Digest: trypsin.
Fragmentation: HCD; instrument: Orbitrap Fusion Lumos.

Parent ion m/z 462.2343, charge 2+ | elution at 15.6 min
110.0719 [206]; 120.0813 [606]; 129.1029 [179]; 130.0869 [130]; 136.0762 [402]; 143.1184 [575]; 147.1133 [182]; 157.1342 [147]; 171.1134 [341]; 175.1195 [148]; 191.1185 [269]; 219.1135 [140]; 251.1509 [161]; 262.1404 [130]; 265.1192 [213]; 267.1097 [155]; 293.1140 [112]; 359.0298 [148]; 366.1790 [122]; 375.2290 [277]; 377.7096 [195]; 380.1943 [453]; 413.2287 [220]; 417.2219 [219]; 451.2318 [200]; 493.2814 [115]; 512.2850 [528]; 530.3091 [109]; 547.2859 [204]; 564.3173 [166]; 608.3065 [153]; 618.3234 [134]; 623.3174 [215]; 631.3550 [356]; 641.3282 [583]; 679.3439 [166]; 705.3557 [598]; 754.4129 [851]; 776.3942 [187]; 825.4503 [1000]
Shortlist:
#1 FASAGDVTR | 0.99
Modified residues: none; Molecular formula: C39H62N12O14; Monoisotopic mass: 922.4508 Da; Error: +3.5 ppm; Share of listed intensity explained: 20%; Cleavages seen: 5 of 8; Neutral mass: 922.454 Da; Order not fixed by the main ion series: G5-T8
Interpreted peaks:
y1: 175.12
y5: 547.29
y6: 618.32
y7: 705.36
y8: 776.39
b2: 219.11
a2: 191.12
Imm-F: 120.08
Another precursor seems to contribute: VAIEHLDK/2 at m/z 462.76, with y1 147.11, b2 171.11, y2 262.14, y4 512.29, y5 641.33, y6 754.41, y7 825.45